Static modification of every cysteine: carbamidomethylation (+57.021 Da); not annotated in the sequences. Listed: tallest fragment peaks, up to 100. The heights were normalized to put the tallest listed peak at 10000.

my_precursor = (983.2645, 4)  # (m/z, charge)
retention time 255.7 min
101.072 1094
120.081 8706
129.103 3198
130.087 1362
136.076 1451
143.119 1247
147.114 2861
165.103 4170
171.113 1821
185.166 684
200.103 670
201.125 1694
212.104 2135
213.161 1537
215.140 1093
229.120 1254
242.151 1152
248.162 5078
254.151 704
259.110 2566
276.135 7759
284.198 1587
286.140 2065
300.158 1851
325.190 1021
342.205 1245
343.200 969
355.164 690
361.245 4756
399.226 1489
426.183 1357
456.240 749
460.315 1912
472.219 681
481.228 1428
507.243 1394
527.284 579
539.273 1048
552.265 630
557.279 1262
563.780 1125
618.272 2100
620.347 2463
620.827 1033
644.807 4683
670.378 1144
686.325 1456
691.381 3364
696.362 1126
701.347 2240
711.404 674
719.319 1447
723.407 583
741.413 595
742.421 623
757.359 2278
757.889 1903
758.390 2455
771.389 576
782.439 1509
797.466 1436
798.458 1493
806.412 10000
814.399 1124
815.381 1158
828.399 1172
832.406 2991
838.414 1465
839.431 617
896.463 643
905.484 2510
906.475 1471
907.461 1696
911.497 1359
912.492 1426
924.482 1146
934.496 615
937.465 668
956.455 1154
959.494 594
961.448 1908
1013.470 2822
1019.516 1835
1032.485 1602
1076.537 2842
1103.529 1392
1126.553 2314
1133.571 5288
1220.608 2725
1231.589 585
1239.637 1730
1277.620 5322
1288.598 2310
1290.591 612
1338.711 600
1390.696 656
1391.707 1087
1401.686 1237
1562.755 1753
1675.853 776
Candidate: FQPNMTLEAAQGLLVEAVTAGILGDLGSGGNVDACVITK
Estimated probability: 99%
Alternative assignments: nothing close
Mods: only the fixed ones
Elemental formula: C170H281N45O57S2
Calculated mass: 3928.9914 Da
Error: +9.5 ppm
Share of listed intensity explained: 67%
Peaks accounted for: y1 = 147.114, y2 = 248.162, y3 = 361.245, y4 = 460.315, y5 = 620.347, y6 = 691.381, y7 = 806.412, y8 = 905.484, y9 = 1019.516, y10 = 1076.537, y11 = 1133.571, y12 = 1220.608, y13 = 1277.620, y14 = 1390.696, y16 = 1562.755, y17 = 1675.853, y17²⁺ = 838.414, b2 = 276.135, b5 = 618.272, b6 = 719.319, b7 = 832.406, b8 = 961.448, b9 = 1032.485, b10 = 1103.529, b11 = 1231.589, b12 = 1288.598, b13 = 1401.686, y1-H2O = 129.103, y1-NH3 = 130.087, b2-NH3 = 259.110, b7-H2O = 814.399, b7-NH3 = 815.381, internal GL-CO = 143.119, internal GL = 171.113, internal LV-CO = 185.166, internal AQ = 200.103, internal VT = 201.125, internal PN = 212.104, internal LV = 213.161, internal TL = 215.140, internal VE = 229.120, internal AGI = 242.151, internal GLL = 284.198, internal LGD = 286.140, internal VEA = 300.158, internal LVE = 342.205, internal AVTA = 343.200, internal VEAV = 399.226, internal PNMTL = 557.279, internal PNMTLE = 686.325, Q immonium = 101.072, F immonium = 120.081, y14 iso1 = 1391.707

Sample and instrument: The material is from Homo sapiens. Sample details: material: cell line; strain: OVCA433. The peptides result from digestion with trypsin. The fragmentation method was HCD.